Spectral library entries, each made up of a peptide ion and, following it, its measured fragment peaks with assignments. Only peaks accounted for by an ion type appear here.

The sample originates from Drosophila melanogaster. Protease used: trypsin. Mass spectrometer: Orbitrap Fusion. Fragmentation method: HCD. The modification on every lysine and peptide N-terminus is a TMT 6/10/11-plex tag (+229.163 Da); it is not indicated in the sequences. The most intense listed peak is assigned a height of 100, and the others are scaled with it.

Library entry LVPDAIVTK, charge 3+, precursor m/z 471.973
213.0865 <5> [int PD]
230.1696 <49> [tag ion]
284.1231 <3> [int PDA]
315.2584 <7> [a1]
343.2532 <30> [b1]
376.2745 <52> [y1]
414.3266 <8> [a2]
442.3214 <68> [b2]
459.3114 <3> [y2-18]
477.3219 <99> [y2]
558.3799 <5> [y3-18]
576.3903 <55> [y3]
654.4006 <100> [b4]
689.4741 <3> [y4]
697.4431 <11> [a5]
725.4377 <76> [b5]
810.5261 <5> [a6]
838.5218 <15> [b6]
Probability correct: 99%

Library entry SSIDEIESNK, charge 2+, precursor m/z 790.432
230.1698 <100> [tag ion]
245.0765 <2> [int DE]
289.2068 <11> [a1]
317.2017 <22> [b1]
358.1603 <2> [int IDE]
376.2389 <9> [a2]
376.2751 <24> [y1]
386.2231 <5> [b2-18]
404.2337 <31> [b2]
445.1924 <2> [int SIDE]
473.2916 <4> [y2-17]
489.3229 <14> [a3]
490.3180 <16> [y2]
499.3072 <3> [b3-18]
517.3178 <15> [b3]
559.3393 <2> [y3-18]
577.3502 <41> [y3]
614.3339 <2> [b4-18]
632.3447 <78> [b4]
688.3821 <5> [y4-18]
706.3928 <32> [y4]
733.3925 <12> [a5]
761.3875 <56> [b5]
781.4269 <16> [p-18(2+)]
819.4769 <19> [y5]
846.4767 <8> [a6]
874.4713 <24> [b6]
930.5091 <7> [y6-18]
948.5195 <28> [y6]
975.5184 <4> [a7]
985.5038 <2> [b7-18]
1003.5138 <26> [b7]
1046.5186 <2> [y7-17]
1062.5485 <2> [a8]
1063.5463 <19> [y7]
1072.5354 <3> [b8-18]
1090.5460 <8> [b8]
1176.6355 <5> [y8]
1186.5743 <2> [b9-18]
1204.5884 <7> [b9]
1263.6637 <8> [y9]
Probability correct: 99%